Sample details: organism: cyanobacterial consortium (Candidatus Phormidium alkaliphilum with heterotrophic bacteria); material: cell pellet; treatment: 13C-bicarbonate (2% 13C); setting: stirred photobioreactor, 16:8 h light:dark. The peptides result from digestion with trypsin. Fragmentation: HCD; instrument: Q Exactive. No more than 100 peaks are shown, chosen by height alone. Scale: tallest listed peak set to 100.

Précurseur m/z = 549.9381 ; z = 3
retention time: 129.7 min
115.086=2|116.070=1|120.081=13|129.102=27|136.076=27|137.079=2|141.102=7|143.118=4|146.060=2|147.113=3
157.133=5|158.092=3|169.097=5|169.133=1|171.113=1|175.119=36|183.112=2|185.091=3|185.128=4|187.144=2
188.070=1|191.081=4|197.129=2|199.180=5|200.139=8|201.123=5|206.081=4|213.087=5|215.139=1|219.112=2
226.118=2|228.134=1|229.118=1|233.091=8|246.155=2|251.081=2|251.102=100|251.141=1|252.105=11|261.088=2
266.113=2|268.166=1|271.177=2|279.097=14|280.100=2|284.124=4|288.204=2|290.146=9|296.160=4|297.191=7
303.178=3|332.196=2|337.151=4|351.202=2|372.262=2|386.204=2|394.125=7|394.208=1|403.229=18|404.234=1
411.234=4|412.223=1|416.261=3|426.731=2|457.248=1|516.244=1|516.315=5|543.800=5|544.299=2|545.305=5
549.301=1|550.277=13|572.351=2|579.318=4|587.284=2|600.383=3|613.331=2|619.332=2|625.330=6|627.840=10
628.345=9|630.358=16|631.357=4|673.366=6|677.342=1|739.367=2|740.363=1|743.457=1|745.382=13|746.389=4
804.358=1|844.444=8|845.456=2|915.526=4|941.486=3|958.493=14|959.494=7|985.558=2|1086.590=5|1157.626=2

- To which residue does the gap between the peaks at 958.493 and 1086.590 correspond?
  The separation is 128.097, consistent with lysine (K) at residue mass 128.095.

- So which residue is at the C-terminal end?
  It is arginine (R).

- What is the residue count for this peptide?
  It has 14 residues.

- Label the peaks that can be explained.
  - y1, 175.119
- y2, 290.146
- y3, 403.229
- y4, 516.315
- y5, 630.358
- y6, 745.382
- y7, 844.444
- y8, 958.493
- y9, 1086.590
- y9 2+, 543.800
- y10, 1157.626
- y10 2+, 579.318
- y11 2+, 627.840
- b2, 279.097
- b3, 394.125
- b7, 804.358
- y1-NH3, 158.092
- y3-NH3, 386.204
- y5-NH3, 613.331
- y11-NH3 2+, 619.332
- b2-H2O, 261.088
- a2, 251.102
- internal-PA-CO, 141.102
- internal-PA, 169.097
- internal-DP-CO, 185.091
- internal-AK, 200.139
- internal-LD-CO, 201.123
- internal-DP, 213.087
- internal-NL, 228.134
- internal-LD, 229.118
- internal-DPA, 284.124
- internal-PAK, 297.191
- internal-PAKN, 411.234
- internal-PAKNVD, 625.330
- Y immonium, 136.076
- Y immonium iso1, 137.079
- a2 iso1, 252.105
- b2 iso1, 280.100
- y3 iso1, 404.234
- y9 2+ iso1, 544.299
- y11 2+ iso1, 628.345
- y5 iso1, 631.357
- y6 iso1, 746.389
- y8 iso1, 959.494

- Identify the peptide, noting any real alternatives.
  * DYDPAKNVDNLLDR | 0.99

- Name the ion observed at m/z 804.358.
  m/z 804.358 is labelled b7, which refers to the first 7 residues (DYDPAKN), charge 1+.

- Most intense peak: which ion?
  Assignment for m/z 251.102: a2, i.e. the first 2 residues (DY), charge 1+, minus CO.